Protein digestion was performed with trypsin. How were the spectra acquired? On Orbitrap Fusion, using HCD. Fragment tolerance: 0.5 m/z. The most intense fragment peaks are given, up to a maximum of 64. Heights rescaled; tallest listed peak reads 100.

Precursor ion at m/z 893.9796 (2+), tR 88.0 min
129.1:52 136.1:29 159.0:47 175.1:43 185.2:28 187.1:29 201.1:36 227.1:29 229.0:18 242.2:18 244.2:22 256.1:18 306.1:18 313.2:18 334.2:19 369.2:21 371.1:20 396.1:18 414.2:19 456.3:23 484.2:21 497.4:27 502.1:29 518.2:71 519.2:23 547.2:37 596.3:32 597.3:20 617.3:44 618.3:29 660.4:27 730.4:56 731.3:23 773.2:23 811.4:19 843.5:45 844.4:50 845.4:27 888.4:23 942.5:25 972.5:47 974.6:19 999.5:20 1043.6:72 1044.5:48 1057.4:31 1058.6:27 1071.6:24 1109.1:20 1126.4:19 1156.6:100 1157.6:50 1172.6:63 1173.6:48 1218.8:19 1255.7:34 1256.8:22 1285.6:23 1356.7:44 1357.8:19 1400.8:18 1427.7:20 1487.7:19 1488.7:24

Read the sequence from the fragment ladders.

The precursor is at m/z 893.9796, its charge is 2+, and its neutral mass is 1785.945 Da.

For the y series, read from the C-terminus and start from water plus a proton (19.018):
y1 175.1: +156.1 = R
y? 518.2: +343.1 = a gap (residues unknown)
y? 617.3: +99.1 = V
y? 730.4: +113.1 = L/I
y? 843.5: +113.1 = L/I
y? 942.5: +99.0 = V
y? 1172.6: +230.1 = a gap that fits D + D, or E + T, or M + V (order open)
y? 1285.6: +113.0 = L/I
y? 1400.8: +115.2 = D
y? 1487.7: +86.9 = S
Intact peptide (MH+) less the final y ion: 299.3 = a gap that fits L/I + W (order open)

b series, read from the N-terminus, beginning at a proton (1.007):
b2 201.1: +200.1 = a gap that fits A + E, or C + P, or L/I + S, or T + V (order open)
b? 502.1: +301.0 = a gap that fits D + W (order open)

b 201.1 plus y 1487.7 differs from the neutral mass plus two protons by 99.2 = V

What the steps support is [200.1]VSDL[230.1]VLLV[343.1]R; they leave the rest open. L stands for leucine or isoleucine, which have the same mass.

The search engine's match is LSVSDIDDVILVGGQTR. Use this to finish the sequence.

- LS: calculated 200.116, observed 200.1
- DD: calculated 230.054, observed 230.1
- GGQT: calculated 343.149, observed 343.1
Peptide mass: 1785.947 Da (calculated).

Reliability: confident
Assignments: y1 = 175.1 | y5 = 518.2 | y6 = 617.3 | y7 = 730.4 | y8 = 843.5 | y9 = 942.5 | y11 = 1172.6 | y12 = 1285.6 | y13 = 1400.8 | y14 = 1487.7 | b2 = 201.1 | b5 = 502.1 | b4-H2O = 369.2 | b5-H2O = 484.2 | y10 or b10 = 1057.4 | y5 isotope = 519.2 | y7 isotope = 731.3 | y11 isotope = 1173.6